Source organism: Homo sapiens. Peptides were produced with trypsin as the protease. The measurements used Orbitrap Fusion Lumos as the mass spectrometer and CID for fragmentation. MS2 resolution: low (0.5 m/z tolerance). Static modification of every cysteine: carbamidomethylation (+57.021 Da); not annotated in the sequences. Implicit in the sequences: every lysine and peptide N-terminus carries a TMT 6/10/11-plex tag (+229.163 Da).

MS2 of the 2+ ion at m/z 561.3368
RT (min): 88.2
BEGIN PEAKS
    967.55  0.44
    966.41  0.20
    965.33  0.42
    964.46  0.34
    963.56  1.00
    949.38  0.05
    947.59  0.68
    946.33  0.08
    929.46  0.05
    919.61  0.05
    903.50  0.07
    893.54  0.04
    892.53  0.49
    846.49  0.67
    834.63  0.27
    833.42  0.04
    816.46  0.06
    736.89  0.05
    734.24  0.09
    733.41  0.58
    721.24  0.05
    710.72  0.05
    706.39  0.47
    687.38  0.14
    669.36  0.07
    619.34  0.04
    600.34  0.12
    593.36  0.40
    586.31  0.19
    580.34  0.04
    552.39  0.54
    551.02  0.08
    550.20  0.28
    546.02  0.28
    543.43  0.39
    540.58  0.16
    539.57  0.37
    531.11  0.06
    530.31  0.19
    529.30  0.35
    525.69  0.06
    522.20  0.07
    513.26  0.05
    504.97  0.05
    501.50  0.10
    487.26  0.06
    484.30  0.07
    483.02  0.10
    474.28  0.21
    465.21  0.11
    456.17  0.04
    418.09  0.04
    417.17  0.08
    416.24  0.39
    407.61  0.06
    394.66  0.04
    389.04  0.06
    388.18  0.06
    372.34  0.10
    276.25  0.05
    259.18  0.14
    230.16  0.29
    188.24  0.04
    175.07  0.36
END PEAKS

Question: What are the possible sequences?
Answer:
* WIGFLTR 0.99

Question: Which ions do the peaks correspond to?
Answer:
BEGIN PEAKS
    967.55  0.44 [?]
    966.41  0.20 [?]
    965.33  0.42 [?]
    964.46  0.34 [?]
    963.56  1.00 [?]
    949.38  0.05 [?]
    947.59  0.68 [b6]
    946.33  0.08 [?]
    929.46  0.05 [b6-H2O]
    919.61  0.05 [a6]
    903.50  0.07 [?]
    893.54  0.04 [?]
    892.53  0.49 [?]
    846.49  0.67 [b5]
    834.63  0.27 [?]
    833.42  0.04 [?]
    816.46  0.06 [?]
    736.89  0.05 [?]
    734.24  0.09 [b4 13C]
    733.41  0.58 [b4]
    721.24  0.05 [?]
    710.72  0.05 [?]
    706.39  0.47 [y6]
    687.38  0.14 [?]
    669.36  0.07 [?]
    619.34  0.04 [?]
    600.34  0.12 [?]
    593.36  0.40 [y5]
    586.31  0.19 [b3]
    580.34  0.04 [?]
    552.39  0.54 [parent-H2O^2]
    551.02  0.08 [?]
    550.20  0.28 [?]
    546.02  0.28 [?]
    543.43  0.39 [?]
    540.58  0.16 [?]
    539.57  0.37 [?]
    531.11  0.06 [?]
    530.31  0.19 [?]
    529.30  0.35 [b2]
    525.69  0.06 [?]
    522.20  0.07 [?]
    513.26  0.05 [?]
    504.97  0.05 [?]
    501.50  0.10 [?]
    487.26  0.06 [?]
    484.30  0.07 [?]
    483.02  0.10 [?]
    474.28  0.21 [?]
    465.21  0.11 [?]
    456.17  0.04 [?]
    418.09  0.04 [?]
    417.17  0.08 [b1 13C]
    416.24  0.39 [b1]
    407.61  0.06 [?]
    394.66  0.04 [?]
    389.04  0.06 [?]
    388.18  0.06 [a1]
    372.34  0.10 [?]
    276.25  0.05 [y2]
    259.18  0.14 [y2-NH3]
    230.16  0.29 [?]
    188.24  0.04 [?]
    175.07  0.36 [y1]
END PEAKS

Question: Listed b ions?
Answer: b1, b2, b3, b4, b5 and b6.

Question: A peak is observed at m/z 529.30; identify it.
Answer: m/z 529.30 is b2: the first 2 residues (WI), charge 1+.